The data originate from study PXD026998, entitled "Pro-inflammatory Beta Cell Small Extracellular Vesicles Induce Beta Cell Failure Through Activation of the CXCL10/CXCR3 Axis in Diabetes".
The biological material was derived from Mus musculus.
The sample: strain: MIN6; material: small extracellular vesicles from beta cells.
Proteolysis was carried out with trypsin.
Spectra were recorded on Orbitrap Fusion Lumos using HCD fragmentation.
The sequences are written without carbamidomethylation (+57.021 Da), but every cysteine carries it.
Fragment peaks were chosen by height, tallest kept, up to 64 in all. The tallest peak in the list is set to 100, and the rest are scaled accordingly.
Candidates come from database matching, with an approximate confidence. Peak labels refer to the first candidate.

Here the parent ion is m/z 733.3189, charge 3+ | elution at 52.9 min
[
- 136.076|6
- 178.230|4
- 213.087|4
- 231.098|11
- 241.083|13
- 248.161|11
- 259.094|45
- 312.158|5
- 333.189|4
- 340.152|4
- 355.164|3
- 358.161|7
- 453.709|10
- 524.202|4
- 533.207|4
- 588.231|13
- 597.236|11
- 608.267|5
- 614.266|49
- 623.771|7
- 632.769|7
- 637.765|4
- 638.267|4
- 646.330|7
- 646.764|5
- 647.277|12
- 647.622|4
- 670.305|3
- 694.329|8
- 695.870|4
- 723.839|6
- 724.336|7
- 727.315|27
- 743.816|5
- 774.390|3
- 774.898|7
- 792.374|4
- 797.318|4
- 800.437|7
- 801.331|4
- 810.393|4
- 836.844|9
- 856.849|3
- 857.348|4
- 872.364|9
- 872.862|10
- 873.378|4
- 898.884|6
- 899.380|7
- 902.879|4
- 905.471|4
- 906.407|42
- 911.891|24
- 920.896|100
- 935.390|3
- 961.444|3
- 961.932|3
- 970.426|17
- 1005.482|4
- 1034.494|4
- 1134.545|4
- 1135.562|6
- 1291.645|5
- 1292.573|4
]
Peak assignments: 248.161 (y2); 694.329 (y6); 906.407 (y8); 453.709 (y8(2+)); 1005.482 (y9); 743.816 (y13(2+)); 801.331 (y14(2+)); 836.844 (y15(2+)); 872.364 (y16(2+)); 920.896 (y17(2+)); 614.266 (y17(3+)); 970.426 (y18(2+)); 259.094 (b2); 358.161 (b3); 911.891 (y17-H2O(2+)); 961.444 (y18-H2O(2+)); 961.932 (y18-NH3(2+)); 241.083 (b2-H2O); 340.152 (b3-H2O); 231.098 (a2); 727.315 (precursor-H2O(3+)); 213.087 (internal PD); 312.158 (internal VPD); 355.164 (internal PAAD); 872.862 (y16(2+)+i)
Peptide call: EEVPAADLSDQVPDTESETK and a potassium ion in place of a proton (+37.956 Da), position not fixed by the fragments, 90%
Protein match: Complement C3 (C3, Q2UVX4)
Location: 959-978
Taxon: Bos taurus